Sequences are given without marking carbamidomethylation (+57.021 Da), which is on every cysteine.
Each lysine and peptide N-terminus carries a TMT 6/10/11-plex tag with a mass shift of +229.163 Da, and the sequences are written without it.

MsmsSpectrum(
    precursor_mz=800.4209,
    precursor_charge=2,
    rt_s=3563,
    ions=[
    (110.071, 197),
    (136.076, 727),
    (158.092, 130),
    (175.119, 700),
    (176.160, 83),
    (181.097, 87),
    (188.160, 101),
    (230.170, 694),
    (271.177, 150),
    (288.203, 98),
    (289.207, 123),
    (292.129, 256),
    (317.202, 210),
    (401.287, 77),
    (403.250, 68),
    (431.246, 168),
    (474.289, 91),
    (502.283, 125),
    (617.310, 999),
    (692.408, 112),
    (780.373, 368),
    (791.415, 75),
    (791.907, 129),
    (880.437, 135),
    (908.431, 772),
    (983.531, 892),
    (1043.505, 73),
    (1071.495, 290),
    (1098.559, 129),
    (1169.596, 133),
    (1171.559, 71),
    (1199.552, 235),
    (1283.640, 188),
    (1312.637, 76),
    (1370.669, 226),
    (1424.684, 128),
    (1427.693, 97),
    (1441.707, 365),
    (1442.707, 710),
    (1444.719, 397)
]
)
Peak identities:
175.119: y1 +R
288.203: y2 +L
401.287: y3 +L
692.408: y5 +YQ
983.531: y7 +YQ
1098.559: y8 +D
1169.596: y9 +A
1283.640: y10 +N
317.202: b1 +S
431.246: b2 +N
502.283: b3 +A
617.310: b4 +D
780.373: b5 +Y
908.431: b6 +Q
1071.495: b7 +Y
1199.552: b8 +Q
1312.637: b9 +L
158.092: y1-NH3
271.177: y2-NH3
289.207: a1
403.250: a2
474.289: a3
880.437: a6
1043.505: a7
1171.559: a8
791.415: parent-H2O 2+
791.907: parent-NH3 2+
292.129: int. YQ
136.076: immonium Y
230.170: tag ion
Peptide: SNADYQYQLLR
Reliability: 99%
Molecular formula: C68[13C]4H111N18[15N]O22 | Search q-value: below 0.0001 | Source protein: CCR4-NOT transcription complex subunit 7 (CNOT7, Q9UIV1) | Protein positions: 56-66 | Organism: Homo sapiens

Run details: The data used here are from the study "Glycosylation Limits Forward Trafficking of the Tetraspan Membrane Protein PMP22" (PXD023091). The specimen is from Homo sapiens. Recorded for this sample: strain: HEK293; material: cell lysate; treatment: anti-myc co-immunoprecipitation (PMP22 bait); extract: anti-myc immunoprecipitate; method: TMT 6-plex, MudPIT LC-MS/MS. Digest: trypsin. Precursors were fragmented using HCD.